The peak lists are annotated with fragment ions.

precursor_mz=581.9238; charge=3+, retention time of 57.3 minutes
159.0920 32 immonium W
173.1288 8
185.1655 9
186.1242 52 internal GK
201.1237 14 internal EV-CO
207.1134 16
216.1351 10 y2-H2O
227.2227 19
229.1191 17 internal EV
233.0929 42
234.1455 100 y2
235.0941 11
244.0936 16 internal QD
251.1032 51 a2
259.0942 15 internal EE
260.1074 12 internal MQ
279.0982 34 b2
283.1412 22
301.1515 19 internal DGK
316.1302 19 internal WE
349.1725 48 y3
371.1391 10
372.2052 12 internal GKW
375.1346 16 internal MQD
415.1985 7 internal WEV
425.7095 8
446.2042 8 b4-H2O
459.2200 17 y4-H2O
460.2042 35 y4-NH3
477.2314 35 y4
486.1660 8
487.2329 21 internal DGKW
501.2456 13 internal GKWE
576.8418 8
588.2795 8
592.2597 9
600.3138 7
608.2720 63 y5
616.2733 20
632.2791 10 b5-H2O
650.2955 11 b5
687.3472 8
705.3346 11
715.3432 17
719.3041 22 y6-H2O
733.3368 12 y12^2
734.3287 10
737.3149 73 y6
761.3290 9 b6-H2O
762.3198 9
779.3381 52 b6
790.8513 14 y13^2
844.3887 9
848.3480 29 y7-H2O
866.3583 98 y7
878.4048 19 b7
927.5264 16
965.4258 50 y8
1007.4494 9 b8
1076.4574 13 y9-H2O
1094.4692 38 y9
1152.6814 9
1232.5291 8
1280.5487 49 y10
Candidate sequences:
- YDGKWEVEEMQDSK	99%
Modified residues: none
Chemical formula: C75H110N18O28S
Theoretical neutral mass: 1742.7458 Da
Cleavages seen: 11 of 13
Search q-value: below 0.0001
From protein: Calnexin (canx, F1QKS4)
Precursor neutral mass: 1742.750 Da

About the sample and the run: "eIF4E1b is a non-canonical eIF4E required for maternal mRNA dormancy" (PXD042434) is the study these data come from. The origin of the sample is Danio rerio. The peptides result from digestion with trypsin. Fragmentation was carried out by HCD.